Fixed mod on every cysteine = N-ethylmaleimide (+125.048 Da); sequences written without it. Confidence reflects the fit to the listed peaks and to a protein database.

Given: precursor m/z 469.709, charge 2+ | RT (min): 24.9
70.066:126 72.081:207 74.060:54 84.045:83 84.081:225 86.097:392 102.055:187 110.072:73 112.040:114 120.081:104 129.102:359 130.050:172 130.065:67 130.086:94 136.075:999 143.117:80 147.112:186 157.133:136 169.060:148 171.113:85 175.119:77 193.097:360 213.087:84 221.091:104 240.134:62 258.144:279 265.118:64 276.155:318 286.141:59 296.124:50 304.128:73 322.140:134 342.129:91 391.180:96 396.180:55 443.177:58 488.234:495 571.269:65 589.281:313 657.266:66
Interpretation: [+42.0106]-SGYTPDEK
Match confidence: 99%
Mods: acetylation on the N-terminus; Chemical formula: C40H59N9O17; Calculated monoisotopic mass: 937.4029 Da; Bonds covered: 6 of 7; Protein's organism: Rattus norvegicus; Observed mass: 937.403 Da; Residues the ladder does not order: G2-Y3
Ion assignments: {"147.112": "y1", "276.155": "y2", "391.180": "y3", "488.234": "y4", "589.281": "y5", "130.050": "b1", "129.102": "y1-18", "130.086": "y1-17", "258.144": "y2-18", "571.269": "y5-18", "286.141": "y5-18^2", "396.180": "y7-18^2", "169.060": "b2-18", "102.055": "a1", "322.140": "a3", "193.097": "int(GY-28)", "213.087": "int(PD)", "221.091": "int(GY)", "265.118": "int(YT)", "342.129": "int(PDE)", "443.177": "int(TPDE)", "70.066": "imm. P", "74.060": "imm. T", "84.045": "imm. E-18", "84.081": "imm. K-17", "136.075": "imm. Y"}

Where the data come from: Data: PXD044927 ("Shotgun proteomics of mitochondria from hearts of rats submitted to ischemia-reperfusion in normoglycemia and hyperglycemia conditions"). The sample was taken from Rattus norvegicus. Enzyme: trypsin. Acquired on Q Exactive HF.